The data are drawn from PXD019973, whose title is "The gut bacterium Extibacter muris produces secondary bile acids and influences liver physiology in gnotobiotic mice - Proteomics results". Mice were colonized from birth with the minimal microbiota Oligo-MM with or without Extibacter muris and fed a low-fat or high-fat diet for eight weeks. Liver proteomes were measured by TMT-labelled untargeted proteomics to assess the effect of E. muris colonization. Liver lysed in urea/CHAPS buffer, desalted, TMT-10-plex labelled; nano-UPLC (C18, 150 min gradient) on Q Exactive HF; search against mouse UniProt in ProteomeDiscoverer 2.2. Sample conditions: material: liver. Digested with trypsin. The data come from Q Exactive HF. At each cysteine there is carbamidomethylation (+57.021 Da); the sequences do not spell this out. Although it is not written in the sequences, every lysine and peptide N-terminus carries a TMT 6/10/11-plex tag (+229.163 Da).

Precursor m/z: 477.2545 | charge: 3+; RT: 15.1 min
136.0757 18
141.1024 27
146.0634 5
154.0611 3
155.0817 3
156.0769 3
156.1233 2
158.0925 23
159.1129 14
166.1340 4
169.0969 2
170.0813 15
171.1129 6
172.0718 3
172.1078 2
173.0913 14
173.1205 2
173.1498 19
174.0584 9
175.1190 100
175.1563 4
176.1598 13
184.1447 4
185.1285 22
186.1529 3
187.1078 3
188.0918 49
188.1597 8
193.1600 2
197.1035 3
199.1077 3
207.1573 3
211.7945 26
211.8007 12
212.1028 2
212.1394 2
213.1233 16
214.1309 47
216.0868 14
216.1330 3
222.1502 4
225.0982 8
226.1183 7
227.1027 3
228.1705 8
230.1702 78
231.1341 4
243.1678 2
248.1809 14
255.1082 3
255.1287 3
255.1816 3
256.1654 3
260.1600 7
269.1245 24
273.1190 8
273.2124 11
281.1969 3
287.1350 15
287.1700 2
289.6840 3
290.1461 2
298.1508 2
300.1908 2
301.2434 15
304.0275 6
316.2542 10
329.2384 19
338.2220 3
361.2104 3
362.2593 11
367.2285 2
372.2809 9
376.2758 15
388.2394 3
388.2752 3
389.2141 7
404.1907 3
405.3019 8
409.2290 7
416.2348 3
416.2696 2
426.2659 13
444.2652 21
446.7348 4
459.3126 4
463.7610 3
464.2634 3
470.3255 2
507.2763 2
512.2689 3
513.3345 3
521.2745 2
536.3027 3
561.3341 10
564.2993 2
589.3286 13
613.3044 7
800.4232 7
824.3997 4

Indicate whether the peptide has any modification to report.
No modifications to list.

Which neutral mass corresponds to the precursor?
That works out to 1428.742 Da: (m/z − 1.00728) × 3.

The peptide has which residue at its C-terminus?
R = arginine.

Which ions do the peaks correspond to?
175.1190  y1 +R
290.1461  y2 +D
389.2141  y3 +V
613.3044  y5 +HS
824.3997  y7 +PN
222.1502  b2²⁺ +GR
409.2290  b5²⁺ +YPN
521.2745  b7²⁺ +HS
158.0925  y1-NH3
273.1190  y2-NH3
298.1508  y5-H2O²⁺
404.1907  y7-NH3²⁺
426.2659  b2-NH3
589.3286  b3-NH3
800.4232  b5-NH3
512.2689  b7-H2O²⁺
136.0757  immonium Y
230.1702  whole tag

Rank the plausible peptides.
GRYPNHSVDR
Match confidence: 0.98

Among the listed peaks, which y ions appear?
y1, y2, y3, y5 and y7.